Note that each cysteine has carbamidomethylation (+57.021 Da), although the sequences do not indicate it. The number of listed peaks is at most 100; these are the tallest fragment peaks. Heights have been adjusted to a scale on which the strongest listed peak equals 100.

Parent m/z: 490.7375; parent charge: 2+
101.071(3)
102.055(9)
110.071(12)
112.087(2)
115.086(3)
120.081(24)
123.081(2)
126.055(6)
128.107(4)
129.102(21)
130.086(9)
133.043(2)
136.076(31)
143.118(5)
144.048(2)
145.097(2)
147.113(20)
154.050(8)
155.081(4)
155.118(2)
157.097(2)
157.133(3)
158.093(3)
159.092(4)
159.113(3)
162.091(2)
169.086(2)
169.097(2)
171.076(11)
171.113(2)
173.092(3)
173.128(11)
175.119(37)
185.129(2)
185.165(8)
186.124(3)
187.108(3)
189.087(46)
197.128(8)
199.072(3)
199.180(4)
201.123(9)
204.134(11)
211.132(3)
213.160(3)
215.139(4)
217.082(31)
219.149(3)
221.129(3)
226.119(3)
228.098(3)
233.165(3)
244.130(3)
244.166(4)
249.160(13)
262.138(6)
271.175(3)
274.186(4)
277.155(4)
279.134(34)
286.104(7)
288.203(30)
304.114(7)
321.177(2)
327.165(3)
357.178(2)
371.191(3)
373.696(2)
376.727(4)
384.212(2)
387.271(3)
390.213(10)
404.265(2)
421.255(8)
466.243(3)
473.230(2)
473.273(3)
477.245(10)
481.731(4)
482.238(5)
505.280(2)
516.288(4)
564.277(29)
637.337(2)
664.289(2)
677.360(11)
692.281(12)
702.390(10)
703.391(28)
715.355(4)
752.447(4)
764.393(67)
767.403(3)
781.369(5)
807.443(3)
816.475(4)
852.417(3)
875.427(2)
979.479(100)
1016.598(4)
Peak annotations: y1 147.113; y2 204.134; y3 390.213; y4 477.245; y5 564.277; y6 677.360; y7 764.393; b2 217.082; b3 304.114; y1-H2O 129.102; y1-NH3 130.086; y2-H2O 186.124; y2-NH3 187.108; y7-H2O++ 373.696; y8-H2O 875.427; b2-H2O 199.072; b3-H2O 286.104; a2 189.087; precursor-H2O++ 481.731; immonium E 102.055; immonium W 159.092
Potential peptides:
1. SESLSSWGK, 0.99
Elemental formula: C42H65N11O16; Theoretical neutral mass: 979.4611 Da; Precursor mass error: -0.6 ppm; Intensity explained: 35%; Cleavages seen: 7 of 8; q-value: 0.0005; Observed mass: 979.460 Da; Stretches of unproven order: S1-E2

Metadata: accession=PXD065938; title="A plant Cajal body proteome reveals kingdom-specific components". Origin (species): Nicotiana benthamiana. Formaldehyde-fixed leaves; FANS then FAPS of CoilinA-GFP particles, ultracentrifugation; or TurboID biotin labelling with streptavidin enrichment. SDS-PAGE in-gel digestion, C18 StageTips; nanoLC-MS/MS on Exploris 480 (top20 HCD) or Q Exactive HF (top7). Recorded for this sample: material: leaf nuclear fractions and isolated Cajal bodies; extract: fluorescence-activated sorted nuclei and particles, crosslink reversed; method: label-free, Orbitrap Exploris 480, top20 HCD; pooled peak list. The sample was digested using trypsin. Multiply charged fragments may be listed at their singly charged m/z, since the data were charge-deconvoluted.